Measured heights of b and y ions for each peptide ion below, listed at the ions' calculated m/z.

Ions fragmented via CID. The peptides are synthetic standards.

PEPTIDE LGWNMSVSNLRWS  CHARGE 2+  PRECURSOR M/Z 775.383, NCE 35
292.129	7	y2
357.192	4	b3
431.233	1	y7^2
448.230	38	y3
471.235	12	b4
540.269	4	y9^2
561.314	24	y4
597.290	2	y10^2
602.276	15	b5
629.822	17	b11^2
675.357	30	y5
689.308	12	b6
690.330	32	y11^2
718.841	100	y12^2
722.861	88	b12^2
762.389	61	y6
788.376	8	b7
861.458	27	y7
875.408	6	b8
948.490	65	y8
989.451	6	b9
1079.530	24	y9
1102.535	15	b10
1193.573	17	y10
1258.636	32	b11

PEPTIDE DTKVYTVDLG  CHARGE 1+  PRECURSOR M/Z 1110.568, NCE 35
444.245	14	b4
607.309	15	b5
667.330	7	y6
708.356	12	b6
766.398	4	y7
807.425	50	b7
894.493	9	y8
922.452	49	b8
995.541	42	y9
1035.536	100	b9

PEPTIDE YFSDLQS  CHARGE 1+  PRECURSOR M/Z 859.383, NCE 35
311.139	2	b2
347.193	3	y3
398.171	1	b3
462.219	2	y4
513.198	14	b4
549.251	10	y5
626.282	56	b5
696.320	2	y6
754.341	100	b6

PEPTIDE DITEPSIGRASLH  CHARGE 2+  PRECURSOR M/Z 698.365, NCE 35
229.118	4	b2
269.161	2	y2
330.166	5	b3
356.193	1	y3
427.230	2	y4
459.209	5	b4
469.264	35	y9^2
533.786	10	y10^2
556.261	2	b5
564.288	3	b11^2
583.331	4	y5
584.309	35	y11^2
620.830	3	b12^2
640.353	28	y6
643.293	2	b6
753.437	4	y7
756.377	2	b7
813.399	3	b8
840.469	7	y8
937.521	100	y9
969.500	3	b9
1040.537	3	b10
1066.564	7	y10
1127.569	4	b11
1167.612	5	y11
1240.653	29	b12

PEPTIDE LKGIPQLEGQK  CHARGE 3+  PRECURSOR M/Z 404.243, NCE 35
147.113	3	y1
231.121	3	y4^2
242.186	7	b2
255.176	8	b5^2
287.663	24	y5^2
299.208	15	b3
319.205	90	b6^2
332.193	39	y3
351.693	1	y6^2
375.747	56	b7^2
412.292	49	b4
440.269	26	b8^2
461.235	76	y4
468.779	9	b9^2
485.272	10	y9^2
509.345	3	b5
532.809	10	b10^2
549.319	6	y10^2
574.320	100	y5
637.403	24	b6
702.378	7	y6
750.487	5	b7

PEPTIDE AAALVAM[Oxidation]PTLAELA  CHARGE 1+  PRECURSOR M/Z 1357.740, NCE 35
497.308	2	b6
644.344	17	b7
714.403	31	y7
842.444	7	b9
861.439	11	y8
932.476	8	y9
955.528	35	b10
1026.565	32	b11
1031.544	3	y10
1144.628	5	y11
1155.608	63	b12
1215.665	6	y12
1268.692	100	b13
1286.702	4	y13

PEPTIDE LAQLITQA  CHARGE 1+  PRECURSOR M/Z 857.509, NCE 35
313.187	12	b3
319.161	2	y3
426.271	30	b4
432.245	4	y4
539.355	90	b5
545.329	4	y5
640.403	49	b6
673.388	9	y6
744.425	2	y7
768.461	100	b7

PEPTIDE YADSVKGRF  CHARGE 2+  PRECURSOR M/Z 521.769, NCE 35
235.108	19	b2
254.156	2	y4^2
303.690	3	y5^2
322.187	5	y2
332.669	2	b6^2
347.206	36	y6^2
350.135	23	b3
379.209	56	y3
404.719	100	y7^2
437.167	10	b4
439.230	40	b8^2
440.238	67	y8^2
507.304	84	y4
536.235	8	b5
606.372	28	y5
664.330	2	b6
693.404	44	y6
721.352	1	b7
808.431	58	y7
877.453	1	b8
879.468	6	y8

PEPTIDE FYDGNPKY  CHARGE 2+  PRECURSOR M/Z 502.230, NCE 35
182.081	10	y1
310.176	2	y2
311.139	24	b2
407.229	13	y3
411.693	10	b7^2
426.166	10	b3
428.695	2	y7^2
521.272	1	y4
578.293	13	y5
597.230	6	b5
693.320	100	y6
694.283	31	b6
822.378	14	b7
856.384	8	y7

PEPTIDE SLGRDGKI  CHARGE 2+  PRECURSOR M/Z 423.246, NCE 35
132.102	2	y1
201.123	13	b2
260.197	2	y2
293.651	1	b6^2
323.188	2	y6^2
357.698	21	b7^2
379.730	1	y7^2
414.246	100	b4
586.294	5	b6
645.368	36	y6
714.389	10	b7

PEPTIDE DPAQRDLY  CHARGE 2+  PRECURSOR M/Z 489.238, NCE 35
182.081	49	y1
213.087	13	b2
283.650	1	y4^2
284.124	22	b3
295.165	8	y2
342.159	8	b6^2
383.198	23	y6^2
398.701	73	b7^2
410.192	3	y3
412.183	13	b4
431.725	40	y7^2
566.293	30	y4
568.284	11	b5
683.311	17	b6
694.352	41	y5
765.389	25	y6
796.395	100	b7

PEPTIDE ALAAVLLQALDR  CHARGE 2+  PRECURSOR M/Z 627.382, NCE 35
185.128	3	b2
256.166	9	b3
290.146	73	y2
327.203	18	b4
403.230	44	y3
426.271	45	b5
464.285	2	y8^2
474.267	82	y4
499.803	2	y9^2
535.322	10	y10^2
539.355	85	b6
591.864	1	y11^2
602.326	95	y5
652.439	70	b7
715.410	93	y6
780.498	48	b8
828.494	93	y7
851.535	53	b9
927.562	31	y8
964.619	100	b10
998.599	13	y9
1069.636	14	y10
1079.646	15	b11

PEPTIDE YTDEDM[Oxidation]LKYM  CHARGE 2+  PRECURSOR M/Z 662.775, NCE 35
265.118	26	b2
313.122	71	y2
380.145	9	b3
408.685	2	y6^2
441.217	30	y3
473.206	1	y7^2
506.718	8	b8^2
509.188	12	b4
530.720	6	y8^2
554.301	11	y4
581.244	8	y9^2
588.250	44	b9^2
624.215	23	b5
701.336	30	y5
771.250	7	b6
816.363	30	y6
884.334	38	b7
945.406	20	y7
1012.429	100	b8
1060.433	84	y8
1161.480	11	y9
1175.493	37	b9

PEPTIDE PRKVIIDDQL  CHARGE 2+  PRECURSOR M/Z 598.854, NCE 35
254.161	4	b2
260.160	11	y2
354.250	2	b6^2
375.187	8	y3
382.256	4	b3
411.763	7	b7^2
469.277	29	b8^2
472.277	8	y8^2
481.325	12	b4
490.214	6	y4
533.306	100	b9^2
550.327	2	y9^2
594.409	6	b5
707.493	31	b6
716.383	4	y6
822.520	38	b7
937.547	39	b8
943.546	4	y8